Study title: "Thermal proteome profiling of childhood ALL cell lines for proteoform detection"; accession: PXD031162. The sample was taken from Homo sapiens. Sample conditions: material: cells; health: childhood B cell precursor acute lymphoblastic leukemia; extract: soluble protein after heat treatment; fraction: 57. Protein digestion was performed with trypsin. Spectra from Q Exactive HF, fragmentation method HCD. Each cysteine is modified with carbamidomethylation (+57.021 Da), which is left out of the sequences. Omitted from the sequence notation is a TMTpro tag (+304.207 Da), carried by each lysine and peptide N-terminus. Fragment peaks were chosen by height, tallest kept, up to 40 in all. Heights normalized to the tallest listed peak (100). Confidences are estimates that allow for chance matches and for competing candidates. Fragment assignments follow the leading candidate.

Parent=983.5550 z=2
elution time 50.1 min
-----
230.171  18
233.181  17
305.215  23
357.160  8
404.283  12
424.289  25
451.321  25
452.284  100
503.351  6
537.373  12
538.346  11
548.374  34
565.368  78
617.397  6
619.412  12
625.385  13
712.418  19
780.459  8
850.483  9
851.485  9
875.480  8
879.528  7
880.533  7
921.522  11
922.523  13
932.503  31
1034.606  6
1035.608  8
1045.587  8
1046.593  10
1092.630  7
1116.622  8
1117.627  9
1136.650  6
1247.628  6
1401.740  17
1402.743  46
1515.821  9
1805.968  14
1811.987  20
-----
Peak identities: 451.321 (y1 +K), 625.385 (y3 +SS), 712.418 (y4 +S), 875.480 (y5 +Y), 932.503 (y6 +G), 1045.587 (y7 +I), 1116.622 (y8 +A), 1401.740 (y11 +PGM), 452.284 (b1 +F), 565.368 (b2 +L), 850.483 (b5 +PGM), 921.522 (b6 +A), 1034.606 (b7 +I), 424.289 (a1), 537.373 (a2), 357.160 (internal-PGMA), 305.215 (intact tag), 851.485 (b5 iso1), 1035.608 (b7 iso1), 1046.593 (y7 iso1), 1117.627 (y8 iso1)
Top candidate: FLPGMAIGYSSSK [0.99]
Modified residues: only the fixed ones; Formula: C78[13C]14H146N16[15N]4O24S; Theoretical neutral mass: 1965.0891 Da; Precursor mass error: +3.2 ppm; Bond coverage: 9 of 12; Protein: Spermidine synthase (SRM, P19623); Protein positions: 136-148; Measured neutral mass: 1965.095 Da; Order not shown by the fragments: P3-M5